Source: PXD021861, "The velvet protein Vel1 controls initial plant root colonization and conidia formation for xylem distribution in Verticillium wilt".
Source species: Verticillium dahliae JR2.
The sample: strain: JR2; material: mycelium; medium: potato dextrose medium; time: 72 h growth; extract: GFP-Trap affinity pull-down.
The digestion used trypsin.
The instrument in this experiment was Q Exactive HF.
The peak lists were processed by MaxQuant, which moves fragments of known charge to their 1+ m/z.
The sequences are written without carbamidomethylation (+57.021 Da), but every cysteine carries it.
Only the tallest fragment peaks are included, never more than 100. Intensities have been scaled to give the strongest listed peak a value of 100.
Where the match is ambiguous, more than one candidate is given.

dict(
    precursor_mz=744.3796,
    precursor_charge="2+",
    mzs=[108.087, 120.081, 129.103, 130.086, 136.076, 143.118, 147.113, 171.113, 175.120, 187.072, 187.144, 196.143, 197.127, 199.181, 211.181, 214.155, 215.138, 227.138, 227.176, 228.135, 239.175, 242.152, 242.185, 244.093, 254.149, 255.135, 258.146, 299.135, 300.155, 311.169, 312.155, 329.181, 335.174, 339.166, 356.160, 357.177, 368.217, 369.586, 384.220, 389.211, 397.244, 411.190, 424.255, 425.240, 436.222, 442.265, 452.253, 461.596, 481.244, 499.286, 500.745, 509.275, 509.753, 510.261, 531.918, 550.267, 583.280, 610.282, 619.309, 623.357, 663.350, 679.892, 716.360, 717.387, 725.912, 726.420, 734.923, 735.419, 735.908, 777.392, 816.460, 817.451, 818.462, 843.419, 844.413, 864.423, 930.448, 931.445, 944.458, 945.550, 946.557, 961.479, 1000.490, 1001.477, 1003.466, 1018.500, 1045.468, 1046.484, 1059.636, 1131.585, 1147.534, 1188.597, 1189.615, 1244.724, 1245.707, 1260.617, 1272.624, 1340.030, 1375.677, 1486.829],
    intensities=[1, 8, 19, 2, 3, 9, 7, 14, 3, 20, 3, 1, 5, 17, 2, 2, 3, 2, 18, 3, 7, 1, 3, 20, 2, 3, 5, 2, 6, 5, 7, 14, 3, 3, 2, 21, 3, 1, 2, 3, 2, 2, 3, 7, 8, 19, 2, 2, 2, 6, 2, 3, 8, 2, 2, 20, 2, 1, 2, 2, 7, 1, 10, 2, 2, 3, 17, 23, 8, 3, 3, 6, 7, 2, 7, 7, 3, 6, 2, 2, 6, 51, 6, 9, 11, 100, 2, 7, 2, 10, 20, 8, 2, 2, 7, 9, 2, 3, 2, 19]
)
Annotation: 129.103 is y1-H2O | 130.086 is y1-NH3 | 143.118 is a2 | 147.113 is y1 | 171.113 is b2 | 187.072 is int GE | 228.135 is int NI | 244.093 is int GEG | 299.135 is int PSN | 300.155 is b3 | 329.181 is a4 | 335.174 is y3 | 339.166 is b4-H2O | 356.160 is int GPSN | 357.177 is b4 | 436.222 is y4 | 452.253 is b5-H2O | 481.244 is y9 2+ | 500.745 is y10-H2O 2+ | 509.275 is b6-H2O | 509.753 is y10 2+ | 550.267 is y5 | 663.350 is y6 | 777.392 is y7 | 864.423 is y8 | 944.458 is y9-NH3 | 961.479 is y9 | 1000.490 is y10-H2O | 1001.477 is y10-NH3 | 1018.500 is y10 | 1131.585 is y11 | 1188.597 is y12
Proposed peptide: LGEGLGPSNINTGMK, confident
Chemical formula: C62H106N18O22S | Precursor mass error: -0.2 ppm | Intensity explained: 52% | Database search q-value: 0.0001 | Taxon: Verticillium dahliae | Observed mass: 1486.745 Da